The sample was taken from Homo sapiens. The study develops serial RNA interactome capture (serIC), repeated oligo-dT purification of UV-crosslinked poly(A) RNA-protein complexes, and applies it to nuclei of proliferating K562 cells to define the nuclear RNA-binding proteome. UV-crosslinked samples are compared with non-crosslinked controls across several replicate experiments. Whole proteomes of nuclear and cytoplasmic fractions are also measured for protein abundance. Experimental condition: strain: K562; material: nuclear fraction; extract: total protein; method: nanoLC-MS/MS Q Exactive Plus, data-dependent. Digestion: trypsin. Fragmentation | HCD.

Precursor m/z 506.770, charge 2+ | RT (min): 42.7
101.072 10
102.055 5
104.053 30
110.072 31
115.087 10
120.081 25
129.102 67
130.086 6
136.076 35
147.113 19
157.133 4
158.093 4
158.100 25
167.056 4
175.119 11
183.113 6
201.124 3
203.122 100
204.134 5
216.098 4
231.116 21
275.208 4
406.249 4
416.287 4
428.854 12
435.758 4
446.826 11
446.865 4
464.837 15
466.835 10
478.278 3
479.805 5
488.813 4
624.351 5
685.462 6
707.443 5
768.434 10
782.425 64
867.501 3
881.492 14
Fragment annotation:
104.053  Imm-M
120.081  Imm-F
129.102  y1-H2O
130.086  y1-NH3
147.113  y1
203.122  a2
231.116  b2
275.208  y2
406.249  y3
624.351  y5
782.425  y7
881.492  y8
Possible peptides: {"MVSAAFMKK": "very strong"}
Mods: none; Formula: C45H77N11O11S2; Theoretical neutral mass: 1011.5245 Da; Explained intensity: 59%; Backbone bonds with an ion: 6 of 8; Protein's organism: Homo sapiens; Observed mass: 1011.525 Da; Residues the ladder does not order: S3-A4, A5-F6